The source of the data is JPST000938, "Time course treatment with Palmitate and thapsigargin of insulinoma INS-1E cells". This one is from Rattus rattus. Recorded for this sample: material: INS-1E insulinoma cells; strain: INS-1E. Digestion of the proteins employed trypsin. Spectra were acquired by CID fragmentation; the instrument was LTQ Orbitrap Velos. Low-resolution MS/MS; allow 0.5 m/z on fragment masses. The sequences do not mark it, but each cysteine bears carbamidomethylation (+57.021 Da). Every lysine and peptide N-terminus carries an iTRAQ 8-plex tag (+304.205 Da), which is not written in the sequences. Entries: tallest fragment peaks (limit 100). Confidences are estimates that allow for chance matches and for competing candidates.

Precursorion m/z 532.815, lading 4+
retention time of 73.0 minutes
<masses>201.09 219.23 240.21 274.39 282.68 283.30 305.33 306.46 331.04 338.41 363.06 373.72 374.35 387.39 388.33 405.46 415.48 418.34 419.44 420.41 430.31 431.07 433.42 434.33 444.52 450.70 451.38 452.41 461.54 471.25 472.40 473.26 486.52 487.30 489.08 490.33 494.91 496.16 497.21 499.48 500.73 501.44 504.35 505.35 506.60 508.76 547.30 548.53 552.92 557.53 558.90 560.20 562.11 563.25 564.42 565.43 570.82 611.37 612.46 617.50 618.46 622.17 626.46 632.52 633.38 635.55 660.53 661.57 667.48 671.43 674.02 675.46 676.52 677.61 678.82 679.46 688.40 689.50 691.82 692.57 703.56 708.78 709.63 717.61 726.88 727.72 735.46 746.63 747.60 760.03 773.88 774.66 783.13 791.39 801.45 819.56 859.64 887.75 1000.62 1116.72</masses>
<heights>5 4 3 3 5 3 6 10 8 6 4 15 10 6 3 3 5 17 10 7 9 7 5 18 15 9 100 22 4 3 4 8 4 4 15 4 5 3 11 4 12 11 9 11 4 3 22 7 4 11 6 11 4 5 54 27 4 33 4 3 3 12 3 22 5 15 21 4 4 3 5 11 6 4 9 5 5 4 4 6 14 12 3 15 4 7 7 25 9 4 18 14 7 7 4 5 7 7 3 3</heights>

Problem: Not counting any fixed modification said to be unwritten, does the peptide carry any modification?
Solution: No, none.

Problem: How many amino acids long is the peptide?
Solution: Residues: 13.

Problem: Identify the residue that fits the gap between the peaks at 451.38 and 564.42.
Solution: The spacing of 113.04 matches leucine or isoleucine (L/I), whose residue mass is 113.08.

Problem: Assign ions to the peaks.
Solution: y1 (451.38), y2 (564.42), y8++ (635.55), b1 (418.34), b2 (547.30), b3 (675.46), b5 (859.64), b7 (1116.72), b7++ (558.90), b8++ (632.52), y1-NH3 (434.33), y3-NH3 (660.53), b10-H2O++ (717.61), y1 isotope (452.41), y3-NH3 isotope (661.57), b3 isotope (676.52)

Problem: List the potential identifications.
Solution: LEQALEQFSTLLK [secure]